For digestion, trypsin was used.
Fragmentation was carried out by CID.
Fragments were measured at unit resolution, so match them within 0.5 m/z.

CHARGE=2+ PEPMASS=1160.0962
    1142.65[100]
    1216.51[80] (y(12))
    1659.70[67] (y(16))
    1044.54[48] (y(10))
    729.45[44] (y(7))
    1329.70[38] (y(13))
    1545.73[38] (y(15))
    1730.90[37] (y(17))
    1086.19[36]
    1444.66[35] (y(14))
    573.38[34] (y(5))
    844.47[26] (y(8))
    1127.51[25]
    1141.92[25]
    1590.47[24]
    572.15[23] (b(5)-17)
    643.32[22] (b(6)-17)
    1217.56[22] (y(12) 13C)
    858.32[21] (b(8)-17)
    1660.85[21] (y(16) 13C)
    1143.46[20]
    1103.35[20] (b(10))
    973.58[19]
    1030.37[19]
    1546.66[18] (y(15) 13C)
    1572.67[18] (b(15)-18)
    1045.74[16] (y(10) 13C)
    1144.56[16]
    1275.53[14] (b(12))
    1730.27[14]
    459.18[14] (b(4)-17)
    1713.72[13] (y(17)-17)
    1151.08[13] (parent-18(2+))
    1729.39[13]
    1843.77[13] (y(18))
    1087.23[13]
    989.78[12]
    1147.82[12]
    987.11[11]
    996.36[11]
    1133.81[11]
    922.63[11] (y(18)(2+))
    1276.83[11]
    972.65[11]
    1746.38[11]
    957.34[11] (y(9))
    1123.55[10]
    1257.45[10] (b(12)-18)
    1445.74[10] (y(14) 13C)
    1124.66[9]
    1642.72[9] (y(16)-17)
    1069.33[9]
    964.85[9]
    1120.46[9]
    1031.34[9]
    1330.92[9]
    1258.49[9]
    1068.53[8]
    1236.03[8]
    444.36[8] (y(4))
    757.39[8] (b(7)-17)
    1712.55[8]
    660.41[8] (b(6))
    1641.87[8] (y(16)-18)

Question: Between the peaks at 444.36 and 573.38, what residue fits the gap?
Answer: Spacing 129.02 -> glutamate (E), residue mass 129.04.

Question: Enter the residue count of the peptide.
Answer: Length: 22 residues.

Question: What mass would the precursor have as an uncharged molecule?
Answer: With 1.00728 as the proton mass, (m/z − 1.00728) × 2 = 2318.178 Da.

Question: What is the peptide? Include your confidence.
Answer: QEAFLANTDLGDSLDGVEALIK, 0.99

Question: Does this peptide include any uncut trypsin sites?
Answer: Missed cleavages: none.